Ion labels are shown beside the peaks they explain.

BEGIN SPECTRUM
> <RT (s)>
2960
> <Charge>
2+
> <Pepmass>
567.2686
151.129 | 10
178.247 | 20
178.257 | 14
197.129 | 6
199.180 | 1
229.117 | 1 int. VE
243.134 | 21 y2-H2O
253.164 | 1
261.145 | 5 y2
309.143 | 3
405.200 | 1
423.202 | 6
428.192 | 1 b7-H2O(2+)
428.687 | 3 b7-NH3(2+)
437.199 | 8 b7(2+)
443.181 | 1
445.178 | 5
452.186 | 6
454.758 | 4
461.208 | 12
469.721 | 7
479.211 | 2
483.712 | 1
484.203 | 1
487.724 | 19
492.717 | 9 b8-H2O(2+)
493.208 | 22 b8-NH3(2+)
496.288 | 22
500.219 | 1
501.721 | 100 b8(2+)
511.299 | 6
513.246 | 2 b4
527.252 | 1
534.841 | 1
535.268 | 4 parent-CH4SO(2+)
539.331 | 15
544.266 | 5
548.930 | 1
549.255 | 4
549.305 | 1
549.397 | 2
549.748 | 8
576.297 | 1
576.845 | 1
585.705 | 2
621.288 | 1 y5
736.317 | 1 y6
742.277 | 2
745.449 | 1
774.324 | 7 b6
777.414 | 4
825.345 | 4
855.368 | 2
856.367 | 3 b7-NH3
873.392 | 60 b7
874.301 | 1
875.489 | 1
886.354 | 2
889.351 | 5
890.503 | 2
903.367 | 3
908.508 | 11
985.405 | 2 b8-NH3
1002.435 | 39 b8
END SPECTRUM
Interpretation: FLHDNM(+15.99)VEI
P(correct): 0.99
Modifications: oxidation on M6 | Matched intensity: 56% | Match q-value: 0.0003 | Protein match: DNA ligase 3 (LIG3, P49916) | Order not fixed by the main ion series: F1-H3, N5-M6

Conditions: Organism(s): Homo sapiens. Recorded for this sample: strain: JY cell line. The workflow contained no protease digestion step. Ion dissociation was performed by CID.